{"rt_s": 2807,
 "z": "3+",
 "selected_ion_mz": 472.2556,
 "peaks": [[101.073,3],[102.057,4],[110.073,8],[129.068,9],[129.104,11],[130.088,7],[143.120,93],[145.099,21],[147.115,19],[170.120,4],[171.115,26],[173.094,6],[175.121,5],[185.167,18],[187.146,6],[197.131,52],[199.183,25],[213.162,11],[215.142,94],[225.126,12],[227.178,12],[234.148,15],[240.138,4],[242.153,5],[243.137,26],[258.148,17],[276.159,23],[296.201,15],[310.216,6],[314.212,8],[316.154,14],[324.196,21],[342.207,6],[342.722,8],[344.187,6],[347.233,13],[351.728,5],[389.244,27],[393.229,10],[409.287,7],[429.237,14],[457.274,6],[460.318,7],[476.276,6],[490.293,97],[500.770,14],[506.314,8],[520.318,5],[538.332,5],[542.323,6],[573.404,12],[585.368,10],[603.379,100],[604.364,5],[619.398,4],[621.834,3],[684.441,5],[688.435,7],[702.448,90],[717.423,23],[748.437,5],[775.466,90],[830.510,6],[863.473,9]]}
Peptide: TAIEHDELLAFR, 0.90
Modified residues: none
Chemical formula: C63H99N17O20
Calculated mass: 1413.7252 Da
Intensity explained: 8%
Source protein: Queuine tRNA-ribosyltransferase (tgt, A0A9Q3SZ63)
Residues: 377-388
Organism: Leuconostoc gasicomitatum
Residues the ladder does not order: T1-A2, I3-E4, A10-F11
Peak labels: 102.057 = imm E, 110.073 = imm H, 145.099 = a2, 173.094 = b2, 175.121 = y1, 393.229 = y3, 500.770 = y8^2, 506.314 = y4, 619.398 = y5, 621.834 = y10^2, 748.437 = y6, 863.473 = y7
Looks chimeric with: EIVLTLEK, 2+, precursor 472.79. Ions: 147.115 = y1, 243.137 = b2, 276.159 = y2, 342.207 = b3, 389.244 = y3, 490.293 = y4, 603.379 = y5, 702.448 = y6

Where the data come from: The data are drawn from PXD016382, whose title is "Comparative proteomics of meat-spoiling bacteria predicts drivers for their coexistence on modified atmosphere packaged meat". Sample details: material: bacterial cells; medium: meat simulation medium; time: exponential growth phase. Digestion: trypsin. Precursors were fragmented using HCD; instrument: Q Exactive HF-X.